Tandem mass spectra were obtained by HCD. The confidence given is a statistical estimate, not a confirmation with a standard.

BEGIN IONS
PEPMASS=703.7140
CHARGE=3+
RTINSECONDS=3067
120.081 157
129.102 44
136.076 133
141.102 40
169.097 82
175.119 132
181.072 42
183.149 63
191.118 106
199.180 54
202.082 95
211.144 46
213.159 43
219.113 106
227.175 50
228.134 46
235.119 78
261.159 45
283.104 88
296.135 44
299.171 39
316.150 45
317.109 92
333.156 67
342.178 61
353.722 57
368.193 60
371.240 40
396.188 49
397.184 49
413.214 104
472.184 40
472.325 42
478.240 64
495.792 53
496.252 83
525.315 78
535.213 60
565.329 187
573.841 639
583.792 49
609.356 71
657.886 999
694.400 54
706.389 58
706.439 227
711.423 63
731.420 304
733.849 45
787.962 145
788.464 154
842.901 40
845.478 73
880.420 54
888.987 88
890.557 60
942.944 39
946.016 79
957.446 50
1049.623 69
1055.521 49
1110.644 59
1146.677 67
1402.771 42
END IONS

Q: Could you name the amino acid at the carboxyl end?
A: Residue: arginine (R).

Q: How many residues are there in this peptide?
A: Peptide length = 19 residues.

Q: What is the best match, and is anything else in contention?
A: FANSDLFPAPPQIPSRPVR
Chance of being right: 0.99

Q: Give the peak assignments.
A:
120.081	Imm-F
141.102	internal PA-28
169.097	internal PA
175.119	y1
183.149	internal IP-28
191.118	a2
202.082	internal NS
211.144	internal IP
219.113	b2
261.159	internal LF
316.150	internal SDL
317.109	internal NSD
333.156	b3
371.240	y3
525.315	y9^2+
535.213	b5
565.329	y10-17^2+
573.841	y10^2+
609.356	y11^2+
657.886	y12^2+
694.400	y6-17
711.423	y6
731.420	y13^2+
787.962	y14^2+
788.464	y14^2+ isotope
845.478	y15^2+
888.987	y16^2+
946.016	y17^2+
1049.623	y9
1146.677	y10

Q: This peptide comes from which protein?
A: Dynamin-2 (DNM2, P50570), residues 819 to 837.